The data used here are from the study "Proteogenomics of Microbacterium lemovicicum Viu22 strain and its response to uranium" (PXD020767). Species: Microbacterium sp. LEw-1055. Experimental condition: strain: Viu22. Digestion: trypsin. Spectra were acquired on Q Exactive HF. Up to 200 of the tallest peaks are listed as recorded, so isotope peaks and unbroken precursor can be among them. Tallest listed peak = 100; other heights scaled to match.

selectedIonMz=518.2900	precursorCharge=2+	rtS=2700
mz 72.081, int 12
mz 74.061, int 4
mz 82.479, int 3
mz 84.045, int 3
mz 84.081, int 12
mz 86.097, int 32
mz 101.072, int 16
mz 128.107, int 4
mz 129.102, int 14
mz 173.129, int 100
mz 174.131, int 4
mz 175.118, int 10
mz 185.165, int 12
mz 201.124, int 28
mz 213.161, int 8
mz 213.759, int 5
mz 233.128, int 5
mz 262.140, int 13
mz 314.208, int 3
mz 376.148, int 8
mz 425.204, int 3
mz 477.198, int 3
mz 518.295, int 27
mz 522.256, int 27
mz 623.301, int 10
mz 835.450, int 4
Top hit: TVLVTPYDK
Confidence in the match: 99%
Modified residues: none
Calculated mass: 1034.5648 Da
Matched intensity: 80%
Bonds covered: 6 of 8
Stretches of unproven order: T1-V2, D8-K9
Peak labels: 72.081 (imm(V)); 74.061 (a1+); 84.081 (imm(K-NH3)); 86.097 (imm(L/I)); 129.102 (y1-H2O+); 173.129 (a2+); 174.131 (a2+ isotope); 185.165 (internal VL-CO); 201.124 (b2+); 213.161 (internal VL); 262.140 (y2+); 314.208 (b3+); 376.148 (internal PYD); 425.204 (y3+); 477.198 (internal TPYD); 522.256 (y4+); 623.301 (y5+); 835.450 (y7+)